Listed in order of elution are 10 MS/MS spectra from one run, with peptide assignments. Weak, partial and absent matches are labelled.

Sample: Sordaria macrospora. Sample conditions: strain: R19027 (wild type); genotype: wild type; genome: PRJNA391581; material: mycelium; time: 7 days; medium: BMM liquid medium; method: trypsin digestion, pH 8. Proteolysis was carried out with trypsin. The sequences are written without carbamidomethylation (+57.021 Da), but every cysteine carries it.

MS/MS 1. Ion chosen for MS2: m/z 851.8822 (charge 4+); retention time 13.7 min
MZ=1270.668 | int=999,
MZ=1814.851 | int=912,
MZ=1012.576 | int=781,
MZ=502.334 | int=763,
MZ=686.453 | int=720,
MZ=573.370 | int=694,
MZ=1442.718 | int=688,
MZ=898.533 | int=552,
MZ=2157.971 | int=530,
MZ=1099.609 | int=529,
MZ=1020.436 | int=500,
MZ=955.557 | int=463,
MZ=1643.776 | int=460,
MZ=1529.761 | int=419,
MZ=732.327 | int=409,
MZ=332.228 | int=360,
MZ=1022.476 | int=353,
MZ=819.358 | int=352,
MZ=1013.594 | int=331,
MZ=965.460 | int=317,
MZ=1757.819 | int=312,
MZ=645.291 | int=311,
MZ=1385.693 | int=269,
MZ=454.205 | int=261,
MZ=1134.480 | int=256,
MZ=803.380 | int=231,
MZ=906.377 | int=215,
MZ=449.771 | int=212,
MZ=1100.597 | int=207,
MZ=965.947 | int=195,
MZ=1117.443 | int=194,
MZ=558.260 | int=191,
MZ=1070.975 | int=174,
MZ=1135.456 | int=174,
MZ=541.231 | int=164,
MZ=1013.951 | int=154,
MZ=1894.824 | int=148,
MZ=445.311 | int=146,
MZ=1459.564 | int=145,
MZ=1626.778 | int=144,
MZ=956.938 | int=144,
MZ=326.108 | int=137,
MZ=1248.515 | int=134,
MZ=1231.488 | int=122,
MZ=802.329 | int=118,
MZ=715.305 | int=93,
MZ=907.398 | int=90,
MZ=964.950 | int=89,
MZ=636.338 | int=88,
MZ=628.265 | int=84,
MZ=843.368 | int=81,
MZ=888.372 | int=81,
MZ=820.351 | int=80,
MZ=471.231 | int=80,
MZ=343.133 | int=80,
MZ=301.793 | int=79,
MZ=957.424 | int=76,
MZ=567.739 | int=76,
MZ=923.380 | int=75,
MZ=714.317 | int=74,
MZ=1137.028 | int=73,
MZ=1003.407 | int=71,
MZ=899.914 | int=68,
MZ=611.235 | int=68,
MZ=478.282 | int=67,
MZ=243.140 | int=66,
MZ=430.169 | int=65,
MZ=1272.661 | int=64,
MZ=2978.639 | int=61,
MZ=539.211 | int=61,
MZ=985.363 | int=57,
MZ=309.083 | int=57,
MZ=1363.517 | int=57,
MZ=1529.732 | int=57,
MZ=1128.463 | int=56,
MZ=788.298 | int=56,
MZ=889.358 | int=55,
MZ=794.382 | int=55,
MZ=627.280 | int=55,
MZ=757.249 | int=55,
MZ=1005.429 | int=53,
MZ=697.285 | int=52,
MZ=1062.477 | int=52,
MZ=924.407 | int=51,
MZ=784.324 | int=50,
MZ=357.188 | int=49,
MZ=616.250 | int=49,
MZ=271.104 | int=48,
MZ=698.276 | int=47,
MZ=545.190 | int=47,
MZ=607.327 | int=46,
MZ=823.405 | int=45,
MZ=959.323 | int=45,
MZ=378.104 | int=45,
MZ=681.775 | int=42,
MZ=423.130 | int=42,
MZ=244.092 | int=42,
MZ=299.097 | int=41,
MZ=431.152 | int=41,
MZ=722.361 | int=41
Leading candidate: KNNNSSSSSNNNNNNGNNSGN[+0.9840]GNSGGPDLAGLGKK (prob. 98%)
Matched peaks: 332.228 y3; 445.311 y4; 502.334 y5; 573.370 y6; 686.453 y7; 898.533 y9; 449.771 y9++; 955.557 y10; 478.282 y10++; 1012.576 y11; 1099.609 y12; 607.327 y13++; 1270.668 y14; 1385.693 y15; 1442.718 y16; 1529.761 y17; 1643.776 y18; 1757.819 y19; 1814.851 y20; 964.950 y21++; 357.188 b3; 471.231 b4; 558.260 b5; 645.291 b6; 732.327 b7; 819.358 b8; 906.377 b9; 1020.436 b10; 1134.480 b11; 567.739 b11++; 1248.515 b12; 681.775 b13++; 1626.778 y18-NH3; 454.205 b4-NH3; 541.231 b5-NH3; 627.280 b6-H2O; 628.265 b6-NH3; 714.317 b7-H2O; 715.305 b7-NH3; 802.329 b8-NH3; 888.372 b9-H2O; 889.358 b9-NH3; 1003.407 b10-NH3; 1117.443 b11-NH3; 1231.488 b12-NH3; 616.250 b12-NH3++; 1459.564 b14-NH3; 343.133 internal NNN; 430.169 internal NNNS

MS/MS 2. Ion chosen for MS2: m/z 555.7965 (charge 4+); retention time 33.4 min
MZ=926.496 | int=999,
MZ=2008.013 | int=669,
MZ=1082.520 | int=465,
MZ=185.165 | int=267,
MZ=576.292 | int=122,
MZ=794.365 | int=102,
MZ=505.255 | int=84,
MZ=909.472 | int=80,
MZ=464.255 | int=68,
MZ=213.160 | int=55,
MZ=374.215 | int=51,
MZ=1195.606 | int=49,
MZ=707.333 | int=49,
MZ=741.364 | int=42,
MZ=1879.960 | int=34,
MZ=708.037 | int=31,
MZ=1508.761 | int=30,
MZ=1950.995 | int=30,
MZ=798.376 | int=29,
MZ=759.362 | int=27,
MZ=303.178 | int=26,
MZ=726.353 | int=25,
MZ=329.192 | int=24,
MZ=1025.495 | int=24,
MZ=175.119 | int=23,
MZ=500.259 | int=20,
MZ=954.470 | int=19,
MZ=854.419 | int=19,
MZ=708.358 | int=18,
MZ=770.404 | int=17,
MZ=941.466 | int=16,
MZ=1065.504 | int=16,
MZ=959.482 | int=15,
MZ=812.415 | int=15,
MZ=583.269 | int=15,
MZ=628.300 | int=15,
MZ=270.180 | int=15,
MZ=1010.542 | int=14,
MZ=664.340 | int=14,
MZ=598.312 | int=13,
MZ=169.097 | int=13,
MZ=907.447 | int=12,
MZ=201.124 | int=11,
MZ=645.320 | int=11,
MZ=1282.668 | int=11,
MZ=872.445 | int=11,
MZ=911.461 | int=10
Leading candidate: VIGATNRPEQLDPALCRPGR (prob. 90%)
Matched peaks: 175.119 y1; 329.192 y3; 645.320 y5; 926.496 y8; 1282.668 y11; 1508.761 y13; 1879.960 y16; 1950.995 y17; 2008.013 y18; 213.160 b2; 270.180 b3; 628.300 y5-NH3; 812.415 y7-NH3; 909.472 y8-NH3; 185.165 a2; 169.097 internal PA; 583.269 internal PEQLD; 598.312 internal PALCR

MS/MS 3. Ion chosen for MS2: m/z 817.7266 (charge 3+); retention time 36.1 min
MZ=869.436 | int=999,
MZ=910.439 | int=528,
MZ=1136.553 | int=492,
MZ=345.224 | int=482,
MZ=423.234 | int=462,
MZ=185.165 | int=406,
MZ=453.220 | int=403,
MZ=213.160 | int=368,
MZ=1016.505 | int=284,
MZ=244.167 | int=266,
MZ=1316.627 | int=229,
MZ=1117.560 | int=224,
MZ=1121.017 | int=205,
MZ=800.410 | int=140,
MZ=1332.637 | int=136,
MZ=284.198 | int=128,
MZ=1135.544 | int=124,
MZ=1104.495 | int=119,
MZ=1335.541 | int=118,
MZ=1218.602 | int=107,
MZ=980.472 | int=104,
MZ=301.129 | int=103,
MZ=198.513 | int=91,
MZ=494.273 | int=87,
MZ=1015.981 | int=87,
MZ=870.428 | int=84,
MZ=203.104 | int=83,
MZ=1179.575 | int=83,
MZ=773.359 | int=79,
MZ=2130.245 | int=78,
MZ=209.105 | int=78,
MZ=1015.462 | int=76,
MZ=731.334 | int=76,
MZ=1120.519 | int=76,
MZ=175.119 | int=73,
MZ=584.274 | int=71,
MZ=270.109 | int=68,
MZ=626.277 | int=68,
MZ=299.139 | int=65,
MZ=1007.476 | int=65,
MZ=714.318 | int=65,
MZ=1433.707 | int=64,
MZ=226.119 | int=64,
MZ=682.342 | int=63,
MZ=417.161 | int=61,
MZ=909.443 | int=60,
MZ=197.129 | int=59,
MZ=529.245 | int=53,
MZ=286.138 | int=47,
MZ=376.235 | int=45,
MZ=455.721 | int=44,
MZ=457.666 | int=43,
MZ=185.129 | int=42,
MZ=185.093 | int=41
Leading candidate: VLAADATAHANSGHPGAPMGMAPVAH (prob. 90%)
Matched peaks: 423.234 y4; 494.273 y5; 682.342 y7; 910.439 y9; 455.721 y9++; 1135.544 y12; 213.160 b2; 284.198 b3; 1179.575 b13; 1316.627 b14; 209.105 y2-H2O; 185.165 a2; 226.119 internal PGA; 417.161 internal PMGM

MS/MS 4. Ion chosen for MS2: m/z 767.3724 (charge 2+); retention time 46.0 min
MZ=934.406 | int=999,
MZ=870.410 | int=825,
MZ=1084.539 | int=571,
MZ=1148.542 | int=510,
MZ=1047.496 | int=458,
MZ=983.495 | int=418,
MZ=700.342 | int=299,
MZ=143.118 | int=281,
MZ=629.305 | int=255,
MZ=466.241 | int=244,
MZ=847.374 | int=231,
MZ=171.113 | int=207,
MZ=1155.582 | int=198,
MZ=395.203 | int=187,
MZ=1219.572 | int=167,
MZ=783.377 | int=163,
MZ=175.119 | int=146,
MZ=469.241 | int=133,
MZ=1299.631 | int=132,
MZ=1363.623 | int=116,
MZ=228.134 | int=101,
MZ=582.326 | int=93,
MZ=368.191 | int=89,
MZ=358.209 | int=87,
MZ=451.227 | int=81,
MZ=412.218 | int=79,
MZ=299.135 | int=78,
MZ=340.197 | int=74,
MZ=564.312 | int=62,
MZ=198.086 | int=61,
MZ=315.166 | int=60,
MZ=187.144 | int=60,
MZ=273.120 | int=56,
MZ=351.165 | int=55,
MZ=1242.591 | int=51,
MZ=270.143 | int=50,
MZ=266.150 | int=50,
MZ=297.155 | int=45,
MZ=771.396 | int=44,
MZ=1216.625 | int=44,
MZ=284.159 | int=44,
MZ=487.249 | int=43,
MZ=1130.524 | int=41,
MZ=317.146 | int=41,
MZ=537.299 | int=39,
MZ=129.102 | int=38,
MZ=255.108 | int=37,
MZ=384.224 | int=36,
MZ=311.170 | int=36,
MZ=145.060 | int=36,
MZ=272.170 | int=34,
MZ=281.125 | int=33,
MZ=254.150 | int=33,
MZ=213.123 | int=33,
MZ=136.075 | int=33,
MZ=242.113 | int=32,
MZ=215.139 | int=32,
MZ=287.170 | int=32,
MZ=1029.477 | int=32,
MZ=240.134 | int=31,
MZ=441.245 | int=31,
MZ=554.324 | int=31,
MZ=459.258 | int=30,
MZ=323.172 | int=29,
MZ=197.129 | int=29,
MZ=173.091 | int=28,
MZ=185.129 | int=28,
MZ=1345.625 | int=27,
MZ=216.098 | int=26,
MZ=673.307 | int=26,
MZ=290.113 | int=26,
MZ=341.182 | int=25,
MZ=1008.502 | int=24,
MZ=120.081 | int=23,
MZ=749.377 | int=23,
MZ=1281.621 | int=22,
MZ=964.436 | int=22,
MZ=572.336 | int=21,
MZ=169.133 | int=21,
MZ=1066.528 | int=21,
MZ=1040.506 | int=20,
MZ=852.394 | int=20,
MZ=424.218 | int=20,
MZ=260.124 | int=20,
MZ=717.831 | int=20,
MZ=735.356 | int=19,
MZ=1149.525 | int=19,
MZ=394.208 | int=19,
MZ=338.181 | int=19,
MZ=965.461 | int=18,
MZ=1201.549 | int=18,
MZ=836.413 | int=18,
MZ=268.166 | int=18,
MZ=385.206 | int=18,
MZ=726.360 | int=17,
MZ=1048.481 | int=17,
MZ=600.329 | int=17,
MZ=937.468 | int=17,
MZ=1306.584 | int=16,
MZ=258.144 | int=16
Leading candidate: GLGSATLSM[+15.9949]AYAGYR (prob. 99%)
Matched peaks: 175.119 y1; 338.181 y2; 395.203 y3; 466.241 y4; 629.305 y5; 700.342 y6; 847.374 y7; 934.406 y8; 1047.496 y9; 1148.542 y10; 1219.572 y11; 1306.584 y12; 1363.623 y13; 171.113 b2; 228.134 b3; 315.166 b4; 487.249 b6; 600.329 b7; 783.377 y7-CH4SO; 870.410 y8-CH4SO; 983.495 y9-CH4SO; 1029.477 y9-H2O; 1084.539 y10-CH4SO; 1130.524 y10-H2O; 1155.582 y11-CH4SO; 1201.549 y11-H2O; 1299.631 y13-CH4SO; 1345.625 y13-H2O; 673.307 y13-H2O++; 297.155 b4-H2O; 368.191 b5-H2O; 469.241 b6-H2O; 582.326 b7-H2O; 143.118 a2; 287.170 a4; 459.258 a6; 572.336 a7; 145.060 internal GS; 173.091 internal AT; 187.144 internal TL-CO; 197.129 internal TL-H2O; 198.086 internal GSA-H2O; 215.139 internal TL; 216.098 internal GSA; 240.134 internal LGS-H2O; 242.113 internal SAT-H2O; 258.144 internal LGS; 260.124 internal SAT; 317.146 internal GSAT; 136.075 imm. Y

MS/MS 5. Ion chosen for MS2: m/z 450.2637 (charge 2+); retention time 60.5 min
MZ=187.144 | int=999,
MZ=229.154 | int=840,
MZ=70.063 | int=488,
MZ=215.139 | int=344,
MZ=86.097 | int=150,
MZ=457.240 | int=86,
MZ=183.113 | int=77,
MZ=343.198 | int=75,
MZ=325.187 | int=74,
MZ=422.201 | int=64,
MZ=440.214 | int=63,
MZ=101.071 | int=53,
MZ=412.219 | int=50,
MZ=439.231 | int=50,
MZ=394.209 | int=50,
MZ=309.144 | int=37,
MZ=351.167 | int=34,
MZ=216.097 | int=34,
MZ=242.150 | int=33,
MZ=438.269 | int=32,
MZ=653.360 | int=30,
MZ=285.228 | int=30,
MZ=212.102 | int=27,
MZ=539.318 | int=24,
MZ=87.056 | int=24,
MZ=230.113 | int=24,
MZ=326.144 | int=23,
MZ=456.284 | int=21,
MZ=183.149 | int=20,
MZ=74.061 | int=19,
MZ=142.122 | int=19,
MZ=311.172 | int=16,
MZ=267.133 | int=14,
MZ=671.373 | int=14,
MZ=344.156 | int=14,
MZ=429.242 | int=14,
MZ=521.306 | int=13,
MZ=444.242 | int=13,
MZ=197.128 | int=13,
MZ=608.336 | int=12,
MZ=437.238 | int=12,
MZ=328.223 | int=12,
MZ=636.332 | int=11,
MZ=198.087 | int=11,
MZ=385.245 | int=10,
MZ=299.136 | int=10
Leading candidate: TILGATNPL (prob. 99%)
Matched peaks: 229.154 y2; 343.198 y3; 444.242 y4; 215.139 b2; 328.223 b3; 385.245 b4; 456.284 b5; 671.373 b7; 325.187 y3-H2O; 197.128 b2-H2O; 438.269 b5-H2O; 539.318 b6-H2O; 653.360 b7-H2O; 74.061 a1; 187.144 a2; 198.087 internal TN-H2O; 212.102 internal NP; 216.097 internal TN; 230.113 internal GAT; 242.150 internal LGA; 344.156 internal GATN; 86.097 imm. L/I; 87.056 imm. N

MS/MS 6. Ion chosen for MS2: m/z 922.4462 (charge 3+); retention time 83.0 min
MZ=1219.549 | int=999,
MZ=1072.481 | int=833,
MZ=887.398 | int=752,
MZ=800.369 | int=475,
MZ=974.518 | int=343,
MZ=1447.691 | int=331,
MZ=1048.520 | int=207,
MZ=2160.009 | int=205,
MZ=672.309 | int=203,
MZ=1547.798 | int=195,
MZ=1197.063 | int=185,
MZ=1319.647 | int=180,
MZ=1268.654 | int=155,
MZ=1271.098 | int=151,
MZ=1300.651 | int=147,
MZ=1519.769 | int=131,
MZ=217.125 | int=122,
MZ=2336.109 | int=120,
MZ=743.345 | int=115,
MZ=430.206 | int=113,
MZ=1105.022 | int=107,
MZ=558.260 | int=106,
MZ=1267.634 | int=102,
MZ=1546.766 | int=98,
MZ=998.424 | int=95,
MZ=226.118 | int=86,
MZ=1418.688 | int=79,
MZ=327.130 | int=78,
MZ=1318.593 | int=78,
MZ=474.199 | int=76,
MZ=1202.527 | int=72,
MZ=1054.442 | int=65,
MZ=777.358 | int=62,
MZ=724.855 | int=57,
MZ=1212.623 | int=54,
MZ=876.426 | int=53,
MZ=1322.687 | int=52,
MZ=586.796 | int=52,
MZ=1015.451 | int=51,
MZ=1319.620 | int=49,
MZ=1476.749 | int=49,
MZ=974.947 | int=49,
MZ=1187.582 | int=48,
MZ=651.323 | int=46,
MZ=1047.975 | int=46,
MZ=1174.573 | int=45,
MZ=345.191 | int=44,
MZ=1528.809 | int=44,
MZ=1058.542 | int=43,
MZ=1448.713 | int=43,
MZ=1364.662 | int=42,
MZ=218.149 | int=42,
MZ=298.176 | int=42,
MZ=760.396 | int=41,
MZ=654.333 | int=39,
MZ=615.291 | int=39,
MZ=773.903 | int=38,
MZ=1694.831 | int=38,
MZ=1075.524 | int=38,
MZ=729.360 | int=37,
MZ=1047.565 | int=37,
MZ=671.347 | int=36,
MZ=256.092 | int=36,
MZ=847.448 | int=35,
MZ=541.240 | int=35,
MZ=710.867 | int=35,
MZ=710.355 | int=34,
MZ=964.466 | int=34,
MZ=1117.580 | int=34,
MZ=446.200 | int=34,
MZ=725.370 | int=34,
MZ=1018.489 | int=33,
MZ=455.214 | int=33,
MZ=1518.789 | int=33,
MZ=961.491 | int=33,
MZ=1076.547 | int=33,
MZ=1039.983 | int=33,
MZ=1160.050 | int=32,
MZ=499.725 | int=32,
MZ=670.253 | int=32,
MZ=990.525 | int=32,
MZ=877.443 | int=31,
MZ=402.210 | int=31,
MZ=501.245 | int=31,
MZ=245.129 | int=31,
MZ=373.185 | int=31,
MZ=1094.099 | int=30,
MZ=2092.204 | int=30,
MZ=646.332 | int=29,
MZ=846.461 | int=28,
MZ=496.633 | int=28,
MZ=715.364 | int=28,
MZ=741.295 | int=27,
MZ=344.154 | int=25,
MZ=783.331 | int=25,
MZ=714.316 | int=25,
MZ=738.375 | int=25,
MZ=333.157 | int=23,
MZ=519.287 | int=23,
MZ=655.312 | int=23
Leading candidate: AGPFGQLFRPDNFVFGQSGAGNN[-17.0265]WAK (prob. 50%) or AGPFGQLFRPDNFVFGQSGAGN[-17.0265]NWAK (prob. 20%)
These differ only in where the modification sits.
Matched peaks (first sequence): 218.149 y2; 501.245 y4; 615.291 y5; 672.309 y6; 743.345 y7; 800.369 y8; 887.398 y9; 1015.451 y10; 1072.481 y11; 1219.549 y12; 1318.593 y13; 1047.975 y19++; 2336.109 y21; 1197.063 y22++; 226.118 b3; 373.185 b4; 430.206 b5; 558.260 b6; 671.347 b7; 974.518 b9; 1300.651 b12; 1447.691 b13; 1546.766 b14; 773.903 b14++; 783.331 y8-NH3; 998.424 y10-NH3; 499.725 y10-NH3++; 1202.527 y12-NH3; 1160.050 y21-NH3++; 541.240 b6-NH3; 654.333 b7-NH3; 715.364 b13-H2O++; 345.191 a4; 402.210 a5; 1518.789 a14; 245.129 internal PF; 327.130 internal PDN; 333.157 internal FGQ; 344.154 internal QSGA; 474.199 internal PDNF

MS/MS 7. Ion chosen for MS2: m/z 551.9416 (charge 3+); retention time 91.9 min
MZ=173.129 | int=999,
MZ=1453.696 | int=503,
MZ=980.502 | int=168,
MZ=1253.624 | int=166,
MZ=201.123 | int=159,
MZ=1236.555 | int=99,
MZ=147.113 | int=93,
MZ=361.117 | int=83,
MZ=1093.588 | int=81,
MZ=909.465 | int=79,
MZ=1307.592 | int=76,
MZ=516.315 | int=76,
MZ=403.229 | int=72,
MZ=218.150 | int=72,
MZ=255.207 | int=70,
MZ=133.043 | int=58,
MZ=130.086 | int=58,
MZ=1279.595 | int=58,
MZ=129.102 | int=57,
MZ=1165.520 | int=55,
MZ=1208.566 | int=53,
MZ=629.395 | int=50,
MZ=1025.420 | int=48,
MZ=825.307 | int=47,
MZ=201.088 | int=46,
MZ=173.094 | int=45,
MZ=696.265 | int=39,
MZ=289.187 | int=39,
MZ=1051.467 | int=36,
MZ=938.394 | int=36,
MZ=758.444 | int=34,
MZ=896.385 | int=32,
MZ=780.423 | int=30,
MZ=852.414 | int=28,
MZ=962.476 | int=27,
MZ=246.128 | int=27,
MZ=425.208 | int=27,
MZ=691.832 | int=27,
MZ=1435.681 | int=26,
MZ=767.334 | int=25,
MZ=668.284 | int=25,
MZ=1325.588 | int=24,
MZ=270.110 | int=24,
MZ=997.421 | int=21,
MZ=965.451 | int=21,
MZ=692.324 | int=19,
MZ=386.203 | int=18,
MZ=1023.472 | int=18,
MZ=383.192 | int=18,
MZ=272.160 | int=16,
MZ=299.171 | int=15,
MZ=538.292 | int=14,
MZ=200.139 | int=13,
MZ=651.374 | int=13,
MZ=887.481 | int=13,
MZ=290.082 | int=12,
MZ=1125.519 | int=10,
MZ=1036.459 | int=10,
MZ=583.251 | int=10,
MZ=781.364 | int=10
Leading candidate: SIAECLAEELINAAK, carrying a sodium ion in place of a proton (+21.982 Da) at an undetermined site (prob. 90%)
Matched peaks: 147.113 y1; 218.150 y2; 289.187 y3; 403.229 y4; 516.315 y5; 629.395 y6; 758.444 y7; 909.465 y8; 980.502 y9; 1093.588 y10; 1253.624 y11; 691.832 y12++; 1453.696 y13; 201.123 b2; 272.160 b3; 896.385 b8; 1025.420 b9; 129.102 y1-H2O; 130.086 y1-NH3; 200.139 y2-H2O; 386.203 y4-NH3; 538.292 y10-H2O++; 1435.681 y13-H2O; 383.192 b4-H2O; 173.129 a2; 997.421 a9; 173.094 internal AE-CO; 201.088 internal AE; 290.082 internal EC; 299.171 internal INA; 361.117 internal AEC; 133.043 imm. C(cam)

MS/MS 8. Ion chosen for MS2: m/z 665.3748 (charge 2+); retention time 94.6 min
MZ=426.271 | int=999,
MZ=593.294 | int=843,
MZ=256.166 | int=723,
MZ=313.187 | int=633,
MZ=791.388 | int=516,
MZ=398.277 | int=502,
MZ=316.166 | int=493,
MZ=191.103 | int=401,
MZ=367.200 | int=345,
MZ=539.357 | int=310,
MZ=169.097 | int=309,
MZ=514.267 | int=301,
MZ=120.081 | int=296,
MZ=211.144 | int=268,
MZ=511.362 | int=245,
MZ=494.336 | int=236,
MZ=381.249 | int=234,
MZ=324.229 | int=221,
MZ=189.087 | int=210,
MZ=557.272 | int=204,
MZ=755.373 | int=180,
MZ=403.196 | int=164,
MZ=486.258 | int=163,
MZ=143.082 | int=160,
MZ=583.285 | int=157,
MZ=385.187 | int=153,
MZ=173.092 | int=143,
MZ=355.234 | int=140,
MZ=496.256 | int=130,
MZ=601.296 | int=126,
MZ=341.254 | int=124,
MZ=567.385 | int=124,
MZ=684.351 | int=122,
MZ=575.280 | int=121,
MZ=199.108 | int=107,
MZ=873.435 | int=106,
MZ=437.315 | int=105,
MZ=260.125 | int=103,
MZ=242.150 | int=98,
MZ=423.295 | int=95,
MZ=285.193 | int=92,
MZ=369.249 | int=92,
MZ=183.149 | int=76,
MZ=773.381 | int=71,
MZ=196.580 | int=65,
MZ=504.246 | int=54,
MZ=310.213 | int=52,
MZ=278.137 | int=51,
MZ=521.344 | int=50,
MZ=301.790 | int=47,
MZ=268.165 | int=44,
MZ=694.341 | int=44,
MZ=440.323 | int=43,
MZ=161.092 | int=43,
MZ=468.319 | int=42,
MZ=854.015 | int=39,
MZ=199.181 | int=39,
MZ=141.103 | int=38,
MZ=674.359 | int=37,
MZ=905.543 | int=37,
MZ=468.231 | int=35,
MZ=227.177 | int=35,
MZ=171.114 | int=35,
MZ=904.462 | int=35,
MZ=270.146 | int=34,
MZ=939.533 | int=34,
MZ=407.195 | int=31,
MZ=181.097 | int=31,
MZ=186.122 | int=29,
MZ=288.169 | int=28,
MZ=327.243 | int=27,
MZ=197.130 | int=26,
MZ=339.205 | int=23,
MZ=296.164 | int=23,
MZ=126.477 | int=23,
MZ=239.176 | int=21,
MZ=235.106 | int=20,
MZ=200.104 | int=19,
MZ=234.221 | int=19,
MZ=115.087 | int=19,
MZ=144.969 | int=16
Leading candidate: AALLGIPTPAFSTA (prob. 99%)
Matched peaks: 191.103 y2; 278.137 y3; 593.294 y6; 694.341 y7; 791.388 y8; 143.082 b2; 256.166 b3; 369.249 b4; 426.271 b5; 539.357 b6; 905.543 b10; 173.092 y2-H2O; 260.125 y3-H2O; 407.195 y4-H2O; 575.280 y6-H2O; 773.381 y8-H2O; 521.344 b6-H2O; 115.087 a2; 341.254 a4; 398.277 a5; 511.362 a6; 141.103 internal PA-CO; 161.092 internal ST-CO; 169.097 internal PA; 171.114 internal LG; 181.097 internal PT-H2O; 183.149 internal IP-CO; 189.087 internal ST; 199.108 internal PT; 199.181 internal LL-CO; 211.144 internal IP; 227.177 internal LL; 235.106 internal FS; 268.165 internal GIP; 270.146 internal TPA; 316.166 internal PAF; 355.234 internal ALLG; 367.200 internal PTPA; 381.249 internal LGIP; 403.196 internal PAFS; 504.246 internal PAFST; 514.267 internal PTPAF; 601.296 internal PTPAFS; 120.081 imm. F

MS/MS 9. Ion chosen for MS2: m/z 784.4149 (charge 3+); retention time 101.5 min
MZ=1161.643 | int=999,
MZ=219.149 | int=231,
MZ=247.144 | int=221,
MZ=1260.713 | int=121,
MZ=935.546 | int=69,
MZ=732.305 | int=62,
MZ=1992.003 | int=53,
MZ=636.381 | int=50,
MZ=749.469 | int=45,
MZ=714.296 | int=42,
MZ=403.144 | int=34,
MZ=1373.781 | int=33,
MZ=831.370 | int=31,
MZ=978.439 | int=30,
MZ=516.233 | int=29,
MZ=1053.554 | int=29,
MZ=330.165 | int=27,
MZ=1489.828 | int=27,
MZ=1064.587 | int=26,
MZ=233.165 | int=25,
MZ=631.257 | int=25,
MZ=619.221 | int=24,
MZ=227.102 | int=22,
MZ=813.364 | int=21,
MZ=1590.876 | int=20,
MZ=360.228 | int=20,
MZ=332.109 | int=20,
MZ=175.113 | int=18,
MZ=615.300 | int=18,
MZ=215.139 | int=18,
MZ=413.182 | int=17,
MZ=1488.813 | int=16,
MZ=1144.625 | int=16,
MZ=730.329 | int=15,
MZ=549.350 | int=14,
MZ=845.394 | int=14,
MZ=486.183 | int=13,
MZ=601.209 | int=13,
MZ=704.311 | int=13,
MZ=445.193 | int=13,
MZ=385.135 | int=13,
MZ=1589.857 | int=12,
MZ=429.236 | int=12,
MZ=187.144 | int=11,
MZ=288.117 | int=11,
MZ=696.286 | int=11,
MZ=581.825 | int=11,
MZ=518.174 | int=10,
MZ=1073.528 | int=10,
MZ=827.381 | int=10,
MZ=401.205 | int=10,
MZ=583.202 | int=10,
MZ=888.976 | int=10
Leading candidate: VFITDDATDLVPEWLSFVKGV (prob. 99%)
Matched peaks: 549.350 y5; 636.381 y6; 749.469 y7; 935.546 y8; 1064.587 y9; 1161.643 y10; 1260.713 y11; 1373.781 y12; 1488.813 y13; 1589.857 y14; 1992.003 y18; 247.144 b2; 360.228 b3; 978.439 b9; 1144.625 y10-NH3; 845.394 b8-H2O; 1073.528 b10-H2O; 219.149 a2; 187.144 internal IT-CO; 215.139 internal IT; 227.102 internal PE; 330.165 internal ITD; 332.109 internal TDD; 401.205 internal ATDL; 413.182 internal PEW; 429.236 internal TDLV; 445.193 internal ITDD; 1489.828 y13 13C

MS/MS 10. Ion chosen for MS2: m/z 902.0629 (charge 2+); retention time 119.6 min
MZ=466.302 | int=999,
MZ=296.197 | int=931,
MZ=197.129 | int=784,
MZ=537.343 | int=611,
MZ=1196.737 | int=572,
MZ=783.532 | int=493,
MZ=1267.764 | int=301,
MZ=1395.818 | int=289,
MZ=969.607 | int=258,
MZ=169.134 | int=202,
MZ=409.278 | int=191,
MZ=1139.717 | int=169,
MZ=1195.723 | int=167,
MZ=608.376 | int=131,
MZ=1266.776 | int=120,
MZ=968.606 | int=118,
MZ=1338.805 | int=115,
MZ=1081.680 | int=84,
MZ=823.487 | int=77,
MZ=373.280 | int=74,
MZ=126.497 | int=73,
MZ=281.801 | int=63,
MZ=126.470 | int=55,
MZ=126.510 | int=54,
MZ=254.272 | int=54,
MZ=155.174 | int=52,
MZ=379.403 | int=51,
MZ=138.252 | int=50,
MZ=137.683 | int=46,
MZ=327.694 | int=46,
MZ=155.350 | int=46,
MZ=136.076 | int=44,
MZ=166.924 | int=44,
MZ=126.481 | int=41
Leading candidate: [+26.0157]-VAVLGAAGGIGQPLSLLLK (prob. 90%)
Matched peaks: 373.280 y3; 783.532 y7; 968.606 y9; 1081.680 y10; 1195.723 y12; 1266.776 y13; 197.129 b2; 296.197 b3; 409.278 b4; 466.302 b5; 537.343 b6; 608.376 b7; 169.134 a2